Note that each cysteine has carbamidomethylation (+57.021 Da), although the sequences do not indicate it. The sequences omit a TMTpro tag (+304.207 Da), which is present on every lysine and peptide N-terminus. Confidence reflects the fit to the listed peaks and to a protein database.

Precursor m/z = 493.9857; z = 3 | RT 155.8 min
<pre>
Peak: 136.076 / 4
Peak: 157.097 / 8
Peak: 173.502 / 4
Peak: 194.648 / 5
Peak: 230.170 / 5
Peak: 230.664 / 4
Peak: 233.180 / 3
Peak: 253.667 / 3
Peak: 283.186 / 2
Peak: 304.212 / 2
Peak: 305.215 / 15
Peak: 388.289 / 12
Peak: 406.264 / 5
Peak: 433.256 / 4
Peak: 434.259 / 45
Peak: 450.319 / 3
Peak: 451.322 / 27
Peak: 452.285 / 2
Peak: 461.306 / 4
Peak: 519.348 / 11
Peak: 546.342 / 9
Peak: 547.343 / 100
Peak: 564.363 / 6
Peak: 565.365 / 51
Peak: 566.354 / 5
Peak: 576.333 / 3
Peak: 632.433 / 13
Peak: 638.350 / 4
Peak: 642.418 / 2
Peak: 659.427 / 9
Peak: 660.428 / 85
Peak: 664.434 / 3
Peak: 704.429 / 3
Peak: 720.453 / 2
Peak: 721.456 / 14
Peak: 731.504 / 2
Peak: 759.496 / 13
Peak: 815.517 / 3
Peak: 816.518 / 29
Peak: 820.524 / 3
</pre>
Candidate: Q[Deamidated]LIVGVNK
ID confidence: 0.80
Alternative assignments: Q[Deamidated]ILVGVNK (confidence 0.20)
Peak labels (first sequence):
<pre>
Peak: 136.076 / 4 = ?
Peak: 157.097 / 8 = internal VG
Peak: 173.502 / 4 = ?
Peak: 194.648 / 5 = ?
Peak: 230.170 / 5 = ?
Peak: 230.664 / 4 = ?
Peak: 233.180 / 3 = ?
Peak: 253.667 / 3 = ?
Peak: 283.186 / 2 = y2²⁺
Peak: 304.212 / 2 = ?
Peak: 305.215 / 15 = intact tag
Peak: 388.289 / 12 = ?
Peak: 406.264 / 5 = a1
Peak: 433.256 / 4 = ?
Peak: 434.259 / 45 = b1
Peak: 450.319 / 3 = ?
Peak: 451.322 / 27 = y1
Peak: 452.285 / 2 = ?
Peak: 461.306 / 4 = ?
Peak: 519.348 / 11 = a2
Peak: 546.342 / 9 = ?
Peak: 547.343 / 100 = b2
Peak: 564.363 / 6 = ?
Peak: 565.365 / 51 = y2
Peak: 566.354 / 5 = ?
Peak: 576.333 / 3 = ?
Peak: 632.433 / 13 = a3
Peak: 638.350 / 4 = ?
Peak: 642.418 / 2 = b3-H2O
Peak: 659.427 / 9 = ?
Peak: 660.428 / 85 = b3
Peak: 664.434 / 3 = y3
Peak: 704.429 / 3 = y4-NH3
Peak: 720.453 / 2 = ?
Peak: 721.456 / 14 = y4
Peak: 731.504 / 2 = a4
Peak: 759.496 / 13 = b4
Peak: 815.517 / 3 = ?
Peak: 816.518 / 29 = b5
Peak: 820.524 / 3 = y5
</pre>

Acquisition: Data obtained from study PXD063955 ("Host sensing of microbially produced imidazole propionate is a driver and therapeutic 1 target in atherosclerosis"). Origin (species): Mus musculus. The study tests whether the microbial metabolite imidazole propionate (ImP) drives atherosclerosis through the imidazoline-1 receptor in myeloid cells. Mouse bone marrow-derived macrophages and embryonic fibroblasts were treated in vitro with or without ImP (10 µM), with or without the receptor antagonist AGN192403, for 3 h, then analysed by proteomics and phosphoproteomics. Cleavage enzyme: trypsin. Measured on Orbitrap Fusion (HCD).